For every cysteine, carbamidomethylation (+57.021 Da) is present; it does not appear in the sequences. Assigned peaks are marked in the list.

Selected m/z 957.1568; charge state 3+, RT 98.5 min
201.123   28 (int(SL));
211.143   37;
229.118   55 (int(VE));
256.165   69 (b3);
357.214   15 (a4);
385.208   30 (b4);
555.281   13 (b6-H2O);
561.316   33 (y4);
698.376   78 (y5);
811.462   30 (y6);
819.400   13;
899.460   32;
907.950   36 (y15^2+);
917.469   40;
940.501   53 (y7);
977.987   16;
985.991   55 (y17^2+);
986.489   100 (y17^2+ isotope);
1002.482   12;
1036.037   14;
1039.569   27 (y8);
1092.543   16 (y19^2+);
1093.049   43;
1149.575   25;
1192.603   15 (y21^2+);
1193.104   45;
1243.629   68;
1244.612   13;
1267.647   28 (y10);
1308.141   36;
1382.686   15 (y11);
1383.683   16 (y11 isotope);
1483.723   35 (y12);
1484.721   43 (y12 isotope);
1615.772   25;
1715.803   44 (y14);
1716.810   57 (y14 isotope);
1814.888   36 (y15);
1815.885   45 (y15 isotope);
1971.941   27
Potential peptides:
#1 GVVETSLNVGVVTMTDNNVEIHCLIR | 0.99
Modifications: only the fixed ones | Formula: C121H205N35O41S2 | Matched intensity: 69% | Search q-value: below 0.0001 | Source protein: Cytosol non-specific dipeptidase (pepD, P15288) | Location: 340-365 | Organism: Escherichia coli | Residues the ladder does not order: G1-V3, S6-L7, N8-V9, G10-V11, T13-M14, C23-R26

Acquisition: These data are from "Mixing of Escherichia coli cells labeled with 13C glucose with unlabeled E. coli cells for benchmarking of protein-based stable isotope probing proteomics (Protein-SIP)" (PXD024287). The analysed material came from Escherichia coli. Benchmark for protein-based stable isotope probing (Protein-SIP) algorithms. Escherichia coli was grown to near-complete labeling on M9 glucose in which 1% or 10% of the glucose was single-carbon (13C2) or fully labeled (13C1-6) 13C glucose, in triplicate cultures. Labeled cells were then mixed with unlabeled cells at fixed ratios (50% to 99% unlabeled) to test quantification of partial labeling. Sample conditions: strain: K-12; material: cell pellet; medium: M9 minimal medium with glucose. The protease here was trypsin. The mass spectrometer used was Q Exactive Plus, with HCD as the fragmentation method.